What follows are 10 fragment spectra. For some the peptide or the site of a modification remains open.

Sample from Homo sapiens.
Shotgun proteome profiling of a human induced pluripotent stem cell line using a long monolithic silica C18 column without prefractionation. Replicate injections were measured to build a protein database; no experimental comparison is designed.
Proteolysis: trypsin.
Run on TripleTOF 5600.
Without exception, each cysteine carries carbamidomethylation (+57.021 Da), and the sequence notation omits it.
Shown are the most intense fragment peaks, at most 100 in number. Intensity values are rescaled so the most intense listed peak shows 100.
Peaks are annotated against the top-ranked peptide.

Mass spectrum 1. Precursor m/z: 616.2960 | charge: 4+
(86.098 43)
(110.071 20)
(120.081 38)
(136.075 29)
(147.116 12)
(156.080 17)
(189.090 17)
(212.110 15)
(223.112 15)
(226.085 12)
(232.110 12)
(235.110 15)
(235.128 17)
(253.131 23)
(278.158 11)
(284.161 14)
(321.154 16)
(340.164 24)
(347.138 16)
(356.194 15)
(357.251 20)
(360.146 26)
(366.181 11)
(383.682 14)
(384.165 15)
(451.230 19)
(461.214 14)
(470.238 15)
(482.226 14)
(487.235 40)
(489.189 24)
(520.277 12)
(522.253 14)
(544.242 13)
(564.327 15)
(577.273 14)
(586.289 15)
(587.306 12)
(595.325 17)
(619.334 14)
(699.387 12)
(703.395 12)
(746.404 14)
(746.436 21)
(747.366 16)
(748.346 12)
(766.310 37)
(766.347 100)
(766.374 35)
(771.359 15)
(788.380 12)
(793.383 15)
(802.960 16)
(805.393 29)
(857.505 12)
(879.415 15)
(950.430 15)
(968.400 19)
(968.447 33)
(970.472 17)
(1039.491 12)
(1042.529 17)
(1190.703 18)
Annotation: none
Proposed peptide: unassigned

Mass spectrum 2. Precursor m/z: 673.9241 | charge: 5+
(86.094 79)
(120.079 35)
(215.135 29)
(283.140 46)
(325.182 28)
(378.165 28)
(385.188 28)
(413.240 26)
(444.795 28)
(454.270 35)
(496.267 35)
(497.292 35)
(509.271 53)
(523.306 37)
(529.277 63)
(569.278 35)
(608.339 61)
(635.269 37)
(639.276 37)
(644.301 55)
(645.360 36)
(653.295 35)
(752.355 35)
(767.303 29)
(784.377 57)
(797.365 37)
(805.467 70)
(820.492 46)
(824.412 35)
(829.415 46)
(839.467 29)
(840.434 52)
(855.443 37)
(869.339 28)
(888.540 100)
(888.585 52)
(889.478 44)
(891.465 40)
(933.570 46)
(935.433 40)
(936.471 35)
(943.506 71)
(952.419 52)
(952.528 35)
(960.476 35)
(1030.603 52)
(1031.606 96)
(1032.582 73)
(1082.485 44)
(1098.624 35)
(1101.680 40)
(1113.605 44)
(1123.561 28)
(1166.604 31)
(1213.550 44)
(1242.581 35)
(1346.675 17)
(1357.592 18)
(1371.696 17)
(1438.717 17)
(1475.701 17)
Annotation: none
Proposed peptide: unknown

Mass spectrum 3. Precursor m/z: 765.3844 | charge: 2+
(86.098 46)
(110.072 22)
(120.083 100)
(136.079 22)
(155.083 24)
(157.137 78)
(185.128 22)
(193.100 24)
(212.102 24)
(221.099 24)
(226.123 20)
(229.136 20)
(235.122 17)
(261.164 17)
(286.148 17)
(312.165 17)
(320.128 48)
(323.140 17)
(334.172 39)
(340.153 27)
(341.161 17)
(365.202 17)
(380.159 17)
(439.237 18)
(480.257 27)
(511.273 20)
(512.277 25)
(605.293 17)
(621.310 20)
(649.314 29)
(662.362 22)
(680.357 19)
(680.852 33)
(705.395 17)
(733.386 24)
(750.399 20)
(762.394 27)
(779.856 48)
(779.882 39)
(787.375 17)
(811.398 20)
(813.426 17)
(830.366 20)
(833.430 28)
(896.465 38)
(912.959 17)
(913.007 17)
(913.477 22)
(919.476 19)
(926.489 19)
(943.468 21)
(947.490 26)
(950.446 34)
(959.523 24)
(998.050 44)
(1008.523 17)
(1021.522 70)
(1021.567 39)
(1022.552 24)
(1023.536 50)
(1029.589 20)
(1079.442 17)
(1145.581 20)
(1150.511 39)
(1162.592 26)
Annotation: none
Proposed peptide: not identified

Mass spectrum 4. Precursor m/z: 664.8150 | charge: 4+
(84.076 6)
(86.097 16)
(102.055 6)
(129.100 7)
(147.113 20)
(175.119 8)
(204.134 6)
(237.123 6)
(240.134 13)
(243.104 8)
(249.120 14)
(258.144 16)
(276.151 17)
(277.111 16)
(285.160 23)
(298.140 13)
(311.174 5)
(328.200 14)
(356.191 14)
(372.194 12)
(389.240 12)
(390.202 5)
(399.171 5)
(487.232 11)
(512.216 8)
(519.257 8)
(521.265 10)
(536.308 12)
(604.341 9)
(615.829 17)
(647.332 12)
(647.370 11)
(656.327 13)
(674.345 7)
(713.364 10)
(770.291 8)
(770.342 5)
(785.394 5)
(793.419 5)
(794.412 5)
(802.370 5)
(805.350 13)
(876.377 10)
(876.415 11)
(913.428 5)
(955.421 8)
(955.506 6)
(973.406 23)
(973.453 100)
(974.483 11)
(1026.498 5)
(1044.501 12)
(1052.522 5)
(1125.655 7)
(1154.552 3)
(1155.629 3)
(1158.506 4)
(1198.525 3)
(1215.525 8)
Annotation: none
Proposed peptide: not identified

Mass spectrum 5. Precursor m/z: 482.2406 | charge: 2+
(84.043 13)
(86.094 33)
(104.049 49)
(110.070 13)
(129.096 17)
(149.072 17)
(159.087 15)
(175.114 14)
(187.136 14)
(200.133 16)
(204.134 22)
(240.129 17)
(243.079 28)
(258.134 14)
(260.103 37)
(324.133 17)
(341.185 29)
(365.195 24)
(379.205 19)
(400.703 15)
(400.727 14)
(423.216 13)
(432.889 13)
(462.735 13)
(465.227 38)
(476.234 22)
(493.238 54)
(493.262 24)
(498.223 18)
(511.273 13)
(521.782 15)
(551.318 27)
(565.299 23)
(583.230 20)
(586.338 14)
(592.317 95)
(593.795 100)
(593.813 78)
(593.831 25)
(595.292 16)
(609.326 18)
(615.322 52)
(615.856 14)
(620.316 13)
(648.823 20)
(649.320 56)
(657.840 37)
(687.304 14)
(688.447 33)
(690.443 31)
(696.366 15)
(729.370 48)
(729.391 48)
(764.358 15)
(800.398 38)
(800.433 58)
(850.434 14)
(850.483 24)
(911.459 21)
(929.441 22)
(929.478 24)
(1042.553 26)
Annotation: none
Proposed peptide: unidentified

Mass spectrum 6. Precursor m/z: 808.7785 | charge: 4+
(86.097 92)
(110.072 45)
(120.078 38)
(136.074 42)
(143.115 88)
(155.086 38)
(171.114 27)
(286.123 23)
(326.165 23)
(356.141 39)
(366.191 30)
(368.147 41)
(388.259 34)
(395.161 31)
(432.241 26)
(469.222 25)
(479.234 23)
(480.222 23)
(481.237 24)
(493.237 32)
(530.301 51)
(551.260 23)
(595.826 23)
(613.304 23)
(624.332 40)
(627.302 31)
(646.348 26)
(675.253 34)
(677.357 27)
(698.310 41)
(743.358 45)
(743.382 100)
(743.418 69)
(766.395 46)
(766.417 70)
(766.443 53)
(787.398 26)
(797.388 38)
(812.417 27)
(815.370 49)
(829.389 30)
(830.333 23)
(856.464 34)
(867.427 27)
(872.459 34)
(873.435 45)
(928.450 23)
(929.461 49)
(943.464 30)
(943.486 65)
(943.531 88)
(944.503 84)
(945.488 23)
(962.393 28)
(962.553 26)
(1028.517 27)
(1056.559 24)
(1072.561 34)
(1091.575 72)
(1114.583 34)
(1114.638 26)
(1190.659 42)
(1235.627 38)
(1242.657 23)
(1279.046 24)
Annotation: none
Proposed peptide: no peptide assigned

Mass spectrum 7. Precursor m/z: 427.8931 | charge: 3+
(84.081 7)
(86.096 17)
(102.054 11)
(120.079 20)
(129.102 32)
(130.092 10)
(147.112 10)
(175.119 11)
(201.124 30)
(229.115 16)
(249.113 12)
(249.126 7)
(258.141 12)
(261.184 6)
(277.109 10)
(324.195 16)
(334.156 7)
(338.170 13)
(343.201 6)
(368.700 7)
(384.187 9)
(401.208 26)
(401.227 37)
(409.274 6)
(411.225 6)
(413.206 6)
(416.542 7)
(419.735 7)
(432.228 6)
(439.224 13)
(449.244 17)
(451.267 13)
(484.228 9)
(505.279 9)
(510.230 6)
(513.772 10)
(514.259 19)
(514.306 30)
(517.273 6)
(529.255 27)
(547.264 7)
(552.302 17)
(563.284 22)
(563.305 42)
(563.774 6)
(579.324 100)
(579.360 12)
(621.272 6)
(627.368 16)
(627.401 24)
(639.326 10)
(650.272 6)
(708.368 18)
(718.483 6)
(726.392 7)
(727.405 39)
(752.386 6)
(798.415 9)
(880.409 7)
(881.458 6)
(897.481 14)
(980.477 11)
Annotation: none
Proposed peptide: unknown

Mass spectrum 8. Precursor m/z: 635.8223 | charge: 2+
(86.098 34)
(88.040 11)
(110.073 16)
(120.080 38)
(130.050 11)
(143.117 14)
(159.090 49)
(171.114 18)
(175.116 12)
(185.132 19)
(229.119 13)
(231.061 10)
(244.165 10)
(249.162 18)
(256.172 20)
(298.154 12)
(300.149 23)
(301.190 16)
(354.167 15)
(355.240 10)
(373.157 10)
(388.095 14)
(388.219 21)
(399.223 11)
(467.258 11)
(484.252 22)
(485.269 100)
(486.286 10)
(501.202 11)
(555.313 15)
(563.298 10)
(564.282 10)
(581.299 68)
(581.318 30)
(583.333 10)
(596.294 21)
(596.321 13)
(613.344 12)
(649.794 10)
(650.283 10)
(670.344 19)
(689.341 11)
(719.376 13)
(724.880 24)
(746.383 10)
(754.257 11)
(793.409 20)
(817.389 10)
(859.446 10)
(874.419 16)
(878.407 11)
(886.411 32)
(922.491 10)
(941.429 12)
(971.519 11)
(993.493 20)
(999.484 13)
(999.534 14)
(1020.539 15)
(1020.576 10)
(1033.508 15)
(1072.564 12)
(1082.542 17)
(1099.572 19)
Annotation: none
Proposed peptide: unassigned

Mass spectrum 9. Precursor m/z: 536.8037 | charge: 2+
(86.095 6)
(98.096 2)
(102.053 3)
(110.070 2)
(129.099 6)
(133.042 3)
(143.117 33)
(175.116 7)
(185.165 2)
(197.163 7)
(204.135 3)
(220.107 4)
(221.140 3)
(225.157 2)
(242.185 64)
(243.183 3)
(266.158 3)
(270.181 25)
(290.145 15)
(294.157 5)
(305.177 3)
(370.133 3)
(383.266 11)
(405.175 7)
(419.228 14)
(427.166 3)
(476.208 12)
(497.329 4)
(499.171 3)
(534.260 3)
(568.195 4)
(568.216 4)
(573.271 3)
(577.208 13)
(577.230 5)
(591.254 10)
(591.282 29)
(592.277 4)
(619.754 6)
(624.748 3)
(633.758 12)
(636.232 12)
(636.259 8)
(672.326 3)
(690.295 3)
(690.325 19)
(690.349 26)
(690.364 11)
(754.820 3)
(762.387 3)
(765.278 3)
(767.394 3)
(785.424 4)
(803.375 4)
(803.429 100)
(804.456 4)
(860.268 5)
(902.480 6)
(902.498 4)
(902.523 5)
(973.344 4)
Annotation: none
Proposed peptide: unidentified

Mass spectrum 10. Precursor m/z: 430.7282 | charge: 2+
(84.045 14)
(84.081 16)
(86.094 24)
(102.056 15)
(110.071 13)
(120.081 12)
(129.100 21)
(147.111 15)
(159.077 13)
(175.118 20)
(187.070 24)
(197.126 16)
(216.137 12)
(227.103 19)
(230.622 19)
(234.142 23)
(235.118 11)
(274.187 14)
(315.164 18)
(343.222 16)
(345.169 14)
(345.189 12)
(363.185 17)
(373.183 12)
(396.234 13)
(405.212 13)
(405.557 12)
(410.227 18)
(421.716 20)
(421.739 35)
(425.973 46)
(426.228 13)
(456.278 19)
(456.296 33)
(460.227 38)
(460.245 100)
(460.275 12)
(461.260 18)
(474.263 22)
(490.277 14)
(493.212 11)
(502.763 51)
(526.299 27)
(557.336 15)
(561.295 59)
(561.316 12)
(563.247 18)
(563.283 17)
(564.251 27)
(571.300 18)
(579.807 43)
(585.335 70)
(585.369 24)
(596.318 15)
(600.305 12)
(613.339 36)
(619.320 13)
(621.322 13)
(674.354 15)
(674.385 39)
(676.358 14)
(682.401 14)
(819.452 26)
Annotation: {"175.118": "y1", "274.187": "y2", "460.245": "y4", "561.295": "y5", "674.385": "y6", "187.070": "b2", "159.077": "a2", "421.716": "precursor-H2O(2+)", "86.094": "imm. L/I"}
Proposed peptide: GEITGEVR
Reliability: 45%
Runners-up: GELTGEVR, 35%